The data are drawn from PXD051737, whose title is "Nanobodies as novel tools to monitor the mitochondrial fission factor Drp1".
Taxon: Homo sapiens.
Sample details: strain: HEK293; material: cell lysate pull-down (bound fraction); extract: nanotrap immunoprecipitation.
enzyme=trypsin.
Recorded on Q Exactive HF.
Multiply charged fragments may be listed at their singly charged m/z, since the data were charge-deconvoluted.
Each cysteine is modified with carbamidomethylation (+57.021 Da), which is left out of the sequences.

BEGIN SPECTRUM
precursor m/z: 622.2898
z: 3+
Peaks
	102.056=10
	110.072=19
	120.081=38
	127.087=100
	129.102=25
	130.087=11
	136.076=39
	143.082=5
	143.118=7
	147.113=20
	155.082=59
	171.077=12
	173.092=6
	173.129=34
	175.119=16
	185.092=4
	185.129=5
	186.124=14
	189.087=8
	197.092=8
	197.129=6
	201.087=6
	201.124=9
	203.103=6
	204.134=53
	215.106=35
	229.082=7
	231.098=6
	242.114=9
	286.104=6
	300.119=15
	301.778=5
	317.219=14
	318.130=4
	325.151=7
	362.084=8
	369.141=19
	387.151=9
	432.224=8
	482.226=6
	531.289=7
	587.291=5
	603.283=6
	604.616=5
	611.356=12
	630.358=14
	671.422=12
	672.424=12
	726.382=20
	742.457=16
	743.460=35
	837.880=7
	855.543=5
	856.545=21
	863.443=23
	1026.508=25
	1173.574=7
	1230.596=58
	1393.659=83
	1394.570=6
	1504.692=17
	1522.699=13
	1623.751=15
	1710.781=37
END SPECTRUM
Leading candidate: GPSTEYGFYHDFFLGK, probability 0.99
PTMs: none
Molecular formula: C90H117N19O25
Calculated mass: 1863.8468 Da
Precursor mass error: +0.4 ppm
Share of listed intensity explained: 70%
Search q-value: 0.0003
From protein: Threonine--tRNA ligase, mitochondrial (TARS2, Q9BW92)
Protein positions: 154-169
Species: Homo sapiens
Measured neutral mass: 1863.848 Da
Order taken from the database: none
Annotation:
y1	147.113
y2	204.134
y3	317.219
y5	611.356
y6	726.382
y7	863.443
y7^2	432.224
y8	1026.508
y9	1173.574
y9^2	587.291
y10	1230.596
y11	1393.659
y12	1522.699
y13	1623.751
y14	1710.781
y15^3	603.283
b2	155.082
b3	242.114
y1-18	129.102
y1-17	130.087
y2-18	186.124
y12-18	1504.692
b4-18	325.151
a2	127.087
int ST-18	171.077
int PS	185.092
int ST	189.087
int TE-28	203.103
int TE	231.098
int STE-18	300.119
int STE	318.130
E immonium	102.056
H immonium	110.072
F immonium	120.081
Y immonium	136.076